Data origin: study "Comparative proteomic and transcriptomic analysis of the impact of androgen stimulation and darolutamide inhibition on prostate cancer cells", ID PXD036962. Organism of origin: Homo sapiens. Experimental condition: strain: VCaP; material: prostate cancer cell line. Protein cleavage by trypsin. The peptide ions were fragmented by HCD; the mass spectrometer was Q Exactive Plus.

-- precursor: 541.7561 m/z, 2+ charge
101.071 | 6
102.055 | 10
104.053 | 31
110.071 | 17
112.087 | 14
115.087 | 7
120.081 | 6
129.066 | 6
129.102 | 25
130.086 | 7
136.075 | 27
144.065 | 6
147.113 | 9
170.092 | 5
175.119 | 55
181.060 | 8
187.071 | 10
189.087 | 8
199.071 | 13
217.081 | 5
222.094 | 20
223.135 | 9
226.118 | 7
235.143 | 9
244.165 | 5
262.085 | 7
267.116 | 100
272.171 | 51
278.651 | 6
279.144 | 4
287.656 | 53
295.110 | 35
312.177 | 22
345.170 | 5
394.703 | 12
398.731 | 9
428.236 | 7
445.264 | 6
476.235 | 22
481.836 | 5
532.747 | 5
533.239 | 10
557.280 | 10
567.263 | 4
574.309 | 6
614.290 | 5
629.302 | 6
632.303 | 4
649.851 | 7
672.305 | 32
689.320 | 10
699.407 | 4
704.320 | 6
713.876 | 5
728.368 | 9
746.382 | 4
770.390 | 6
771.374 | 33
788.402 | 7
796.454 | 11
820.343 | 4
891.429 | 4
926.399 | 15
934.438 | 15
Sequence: MYVDENRR (confidence 0.99)
Molecular formula: C44H71N15O15S
Theoretical neutral mass: 1081.4975 Da
Mass error: +0.2 ppm
Matched intensity: 57%
Backbone bonds with an ion: 6 of 7
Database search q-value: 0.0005
Neutral mass: 1081.498 Da
Peak annotations:
101.071 | 6 none
102.055 | 10 imm(E)
104.053 | 31 imm(M)
110.071 | 17 none
112.087 | 14 imm(R-NH3)
115.087 | 7 none
120.081 | 6 none
129.066 | 6 none
129.102 | 25 none
130.086 | 7 none
136.075 | 27 imm(Y)
144.065 | 6 none
147.113 | 9 none
170.092 | 5 none
175.119 | 55 y1
181.060 | 8 none
187.071 | 10 none
189.087 | 8 none
199.071 | 13 none
217.081 | 5 none
222.094 | 20 none
223.135 | 9 none
226.118 | 7 none
235.143 | 9 none
244.165 | 5 none
262.085 | 7 none
267.116 | 100 a2
272.171 | 51 none
278.651 | 6 y4-H2O^2+
279.144 | 4 y4-NH3^2+
287.656 | 53 y4^2+
295.110 | 35 b2
312.177 | 22 none
345.170 | 5 y5^2+
394.703 | 12 y6^2+
398.731 | 9 none
428.236 | 7 y3-NH3
445.264 | 6 y3
476.235 | 22 y7^2+
481.836 | 5 none
532.747 | 5 prec-H2O^2+
533.239 | 10 prec-NH3^2+
557.280 | 10 y4-NH3
567.263 | 4 none
574.309 | 6 y4
614.290 | 5 none
629.302 | 6 none
632.303 | 4 none
649.851 | 7 none
672.305 | 32 y5-NH3
689.320 | 10 none
699.407 | 4 none
704.320 | 6 none
713.876 | 5 none
728.368 | 9 none
746.382 | 4 none
770.390 | 6 y6-H2O
771.374 | 33 y6-NH3
788.402 | 7 y6
796.454 | 11 none
820.343 | 4 none
891.429 | 4 none
926.399 | 15 none
934.438 | 15 y7-NH3